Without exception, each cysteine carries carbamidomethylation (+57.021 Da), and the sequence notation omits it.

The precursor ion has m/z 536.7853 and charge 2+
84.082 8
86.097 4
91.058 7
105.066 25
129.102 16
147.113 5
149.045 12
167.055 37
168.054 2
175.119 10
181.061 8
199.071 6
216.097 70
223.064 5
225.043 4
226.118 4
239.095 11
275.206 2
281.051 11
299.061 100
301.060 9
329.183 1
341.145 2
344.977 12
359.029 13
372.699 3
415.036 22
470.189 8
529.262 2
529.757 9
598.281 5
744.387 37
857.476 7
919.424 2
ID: SQLPQDEKK
Assignment confidence: very high, 98%
Could also be: none found
PTMs: none
Elemental formula: C45H77N13O17
Calculated monoisotopic mass: 1071.5560 Da
Precursor error: +0.0 ppm
Explained intensity: 37%
Species: Leishmania mexicana
Measured neutral mass: 1071.556 Da
Order not fixed by the main ion series: S1-Q2, P4-E7
Peaks accounted for:
84.082 8 immonium K-NH3
86.097 4 immonium L/I
91.058 7 ?
105.066 25 ?
129.102 16 y1-H2O
147.113 5 y1
149.045 12 ?
167.055 37 ?
168.054 2 ?
175.119 10 ?
181.061 8 ?
199.071 6 b2-NH3
216.097 70 b2
223.064 5 ?
225.043 4 ?
226.118 4 ?
239.095 11 ?
275.206 2 y2
281.051 11 ?
299.061 100 ?
301.060 9 ?
329.183 1 b3
341.145 2 internal PQD
344.977 12 ?
359.029 13 ?
372.699 3 y6++
415.036 22 ?
470.189 8 internal PQDE
529.262 2 ?
529.757 9 ?
598.281 5 internal PQDEK
744.387 37 y6
857.476 7 y7
919.424 2 ?

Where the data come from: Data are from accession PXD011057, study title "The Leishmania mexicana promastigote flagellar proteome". The origin of the sample is Leishmania mexicana MHOM/GT/2001/U1103. Experimental condition: run type: fraction series; time: promastigote stage; material: deflagellated cell bodies; extract: detergent-soluble (1% octylglucoside supernatant); fraction: gel slice 3. Enzyme: trypsin. Mass spectrometer used: Q Exactive.